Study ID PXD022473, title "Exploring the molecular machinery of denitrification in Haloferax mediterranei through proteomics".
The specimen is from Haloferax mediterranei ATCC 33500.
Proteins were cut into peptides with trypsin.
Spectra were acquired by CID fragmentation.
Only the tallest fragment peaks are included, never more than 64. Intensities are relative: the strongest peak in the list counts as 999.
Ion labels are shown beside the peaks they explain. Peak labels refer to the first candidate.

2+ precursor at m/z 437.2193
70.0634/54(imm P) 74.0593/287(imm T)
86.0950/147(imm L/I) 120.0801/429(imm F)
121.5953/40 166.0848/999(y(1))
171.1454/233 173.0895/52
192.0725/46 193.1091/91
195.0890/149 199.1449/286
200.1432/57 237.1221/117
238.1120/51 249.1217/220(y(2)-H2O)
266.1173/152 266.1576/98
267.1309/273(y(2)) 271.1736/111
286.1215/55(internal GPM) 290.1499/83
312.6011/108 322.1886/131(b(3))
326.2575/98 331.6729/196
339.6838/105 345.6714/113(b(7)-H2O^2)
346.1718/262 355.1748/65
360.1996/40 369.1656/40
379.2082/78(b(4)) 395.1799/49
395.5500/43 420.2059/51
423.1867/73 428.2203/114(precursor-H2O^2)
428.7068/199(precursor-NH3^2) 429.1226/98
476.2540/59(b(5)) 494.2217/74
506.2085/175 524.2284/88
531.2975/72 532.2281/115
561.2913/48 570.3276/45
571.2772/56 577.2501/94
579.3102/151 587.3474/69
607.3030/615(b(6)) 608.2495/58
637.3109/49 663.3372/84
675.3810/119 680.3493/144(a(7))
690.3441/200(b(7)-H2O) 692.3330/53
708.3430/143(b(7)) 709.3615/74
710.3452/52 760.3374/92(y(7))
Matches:
  IAHGPMTF (confident, 98%)
PTMs: none; Calculated monoisotopic mass: 872.4215 Da; Precursor mass error: +3.0 ppm; Share of listed intensity explained: 50%; Bonds covered: 6 of 7; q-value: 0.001; From protein: Monoamine oxidase (maoC2, I3RB72); Specificity: one end was not made by the enzyme; Residues the ladder does not order: A2-H3